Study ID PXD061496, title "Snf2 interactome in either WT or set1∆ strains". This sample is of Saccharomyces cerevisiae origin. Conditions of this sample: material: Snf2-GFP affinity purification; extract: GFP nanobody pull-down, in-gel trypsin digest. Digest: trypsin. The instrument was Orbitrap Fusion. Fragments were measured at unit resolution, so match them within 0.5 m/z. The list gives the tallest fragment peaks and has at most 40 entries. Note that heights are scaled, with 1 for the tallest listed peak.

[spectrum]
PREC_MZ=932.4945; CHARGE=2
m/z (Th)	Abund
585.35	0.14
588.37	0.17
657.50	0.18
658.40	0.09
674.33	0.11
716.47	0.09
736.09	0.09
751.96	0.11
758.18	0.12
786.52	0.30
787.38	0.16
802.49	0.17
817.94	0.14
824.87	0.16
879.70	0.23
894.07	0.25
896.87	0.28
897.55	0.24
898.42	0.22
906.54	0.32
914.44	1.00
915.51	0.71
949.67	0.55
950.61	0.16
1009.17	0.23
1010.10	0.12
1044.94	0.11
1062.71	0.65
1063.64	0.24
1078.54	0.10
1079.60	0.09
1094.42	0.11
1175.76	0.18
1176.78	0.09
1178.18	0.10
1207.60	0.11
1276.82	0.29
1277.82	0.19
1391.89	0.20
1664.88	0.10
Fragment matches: y5 at 657.50; y6 +E at 786.52; y7 +Y at 949.67; y8 +L at 1062.71; y9 +L at 1175.76; y10 +T at 1276.82; y11 +D at 1391.89; y13 +D[+57.0215]T at 1664.88; b5 at 588.37; b7 +TL at 802.49; b9 +LY at 1078.54; b10 +E at 1207.60; b8-H2O at 897.55; y5 isotope at 658.40; y6 isotope at 787.38; y7 isotope at 950.61; y8 isotope at 1063.64; y9 isotope at 1176.78; y10 isotope at 1277.82
Putative peptide: KAD[+57.0215]TDTLLYEQIIQR, probability 50%; alternatively KADTD[+57.0215]TLLYEQIIQR, probability 15%; alternatively [+57.0215]-KADTDTLLYEQIIQR, probability 5%
Same sequence; the site is what is uncertain.